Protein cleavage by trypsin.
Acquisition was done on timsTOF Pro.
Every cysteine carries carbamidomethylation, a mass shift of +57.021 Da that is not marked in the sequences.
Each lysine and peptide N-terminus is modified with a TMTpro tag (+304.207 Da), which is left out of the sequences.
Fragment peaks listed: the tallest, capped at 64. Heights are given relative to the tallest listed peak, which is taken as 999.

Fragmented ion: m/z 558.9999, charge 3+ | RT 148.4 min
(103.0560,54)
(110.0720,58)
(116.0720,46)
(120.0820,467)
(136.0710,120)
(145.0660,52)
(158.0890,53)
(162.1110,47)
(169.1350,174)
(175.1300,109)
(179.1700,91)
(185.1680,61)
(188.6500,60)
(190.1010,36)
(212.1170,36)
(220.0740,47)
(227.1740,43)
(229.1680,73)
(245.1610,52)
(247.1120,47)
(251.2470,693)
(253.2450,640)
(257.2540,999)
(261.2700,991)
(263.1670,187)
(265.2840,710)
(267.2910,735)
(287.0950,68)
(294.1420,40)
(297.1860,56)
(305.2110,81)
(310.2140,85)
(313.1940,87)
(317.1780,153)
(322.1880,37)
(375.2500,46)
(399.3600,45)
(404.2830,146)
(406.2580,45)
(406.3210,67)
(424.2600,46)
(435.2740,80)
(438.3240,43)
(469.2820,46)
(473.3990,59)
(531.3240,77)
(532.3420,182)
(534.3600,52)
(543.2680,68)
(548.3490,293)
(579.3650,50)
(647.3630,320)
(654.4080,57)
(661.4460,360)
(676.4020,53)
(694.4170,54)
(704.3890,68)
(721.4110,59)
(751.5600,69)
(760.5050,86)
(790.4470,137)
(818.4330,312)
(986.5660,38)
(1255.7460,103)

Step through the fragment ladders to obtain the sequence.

With a charge of 3+, the precursor at m/z 558.9999 amounts to 1673.978 Da as a neutral molecule.

y series read C-terminus first; origin at water plus a proton (19.018):
y2 322.1880: +303.1702 = a gap that may be F + R (this step gives no order)
y3 435.2740: +113.0860 = L/I
y4 548.3490: +113.0750 = L/I
y5 661.4460: +113.0970 = L/I
y6 760.5050: +99.0590 = V
Gap from the last y ion to MH+: 914.48 = an unassigned stretch

The b ladder begins at 1.007 (a proton) and is read from the N-terminus:
b1 404.2830: +403.2757 = V with the terminal +304.21
b2 532.3420: +128.0590 = Q
b3 647.3630: +115.0210 = D
b4 704.3890: +57.0260 = G
b5 818.4330: +114.0440 = N

Given the precursor mass, the b ion at 818.4330 and the y ion at 760.5050 break bonds that are 97.05 apart: P

Putting the steps together: VQDGNPVLLL<gap 303.1702>. This is not a full sequence. I and L are not distinguished.

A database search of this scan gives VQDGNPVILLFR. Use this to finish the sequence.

- FR: calculated 303.170, observed 303.1702
Total: 1673.979 Da calculated, 1673.978 Da from the precursor.

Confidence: 99%
Peaks accounted for: immonium F at 120.0820 | y(5) at 661.4460 | b(3) at 647.3630 | b(5) at 818.4330 | y(4) at 548.3490 | b(2) at 532.3420 | b(1) at 404.2830 | y(6) at 760.5050 | internal PVI at 310.2140 | y(3) at 435.2740 | y(4)-NH3 at 531.3240 | b(4) at 704.3890 | y(2) at 322.1880